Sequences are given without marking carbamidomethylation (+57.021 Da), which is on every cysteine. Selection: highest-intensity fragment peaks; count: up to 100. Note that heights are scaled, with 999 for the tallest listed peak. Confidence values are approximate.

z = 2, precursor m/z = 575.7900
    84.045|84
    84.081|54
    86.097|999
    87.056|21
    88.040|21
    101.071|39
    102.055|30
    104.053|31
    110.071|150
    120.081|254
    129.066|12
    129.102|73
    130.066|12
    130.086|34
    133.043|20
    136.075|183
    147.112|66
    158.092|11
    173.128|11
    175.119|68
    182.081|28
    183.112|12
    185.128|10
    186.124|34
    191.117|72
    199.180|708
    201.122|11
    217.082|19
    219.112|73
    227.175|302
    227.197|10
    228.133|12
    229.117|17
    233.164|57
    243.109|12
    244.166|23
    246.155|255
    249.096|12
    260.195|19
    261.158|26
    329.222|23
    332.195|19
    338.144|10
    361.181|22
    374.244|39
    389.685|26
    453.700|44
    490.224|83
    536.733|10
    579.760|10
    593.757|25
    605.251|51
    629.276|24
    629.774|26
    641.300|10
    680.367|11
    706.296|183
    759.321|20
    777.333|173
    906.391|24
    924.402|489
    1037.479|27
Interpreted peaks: 84.045 E-H2O immonium | 86.097 L/I immonium | 88.040 D immonium | 102.055 E immonium | 120.081 F immonium | 158.092 y1-NH3 | 175.119 y1 | 191.117 int. FA-CO | 199.180 a2 | 217.082 int. TD | 219.112 int. FA | 227.175 b2 | 233.164 int. IF-CO | 246.155 y2 | 261.158 int. IF | 332.195 int. IFA | 361.181 y3 | 374.244 b3 | 453.700 y8-H2O++ | 490.224 y4 | 605.251 y5 | 706.296 y6 | 759.321 y7-H2O | 777.333 y7 | 906.391 y8-H2O | 924.402 y8 | 1037.479 y9
Likeliest peptide: IIFATDEDAR
Posterior probability: 99%
Mods: none
Elemental formula: C50H79N13O18
Precursor error: -1.0 ppm
Matched intensity: 79%
Source protein: RNA-binding protein 12B (RBM12B, Q8IXT5)
Residues the ladder does not order: none

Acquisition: Taxonomy: Homo sapiens. Sample details: strain: K562; treatment: none (nuclear proteome); extract: nuclear extract, FASP digest; method: label-free, SAX fractionation; fraction: SAX pH 6. Spectra were acquired by HCD fragmentation.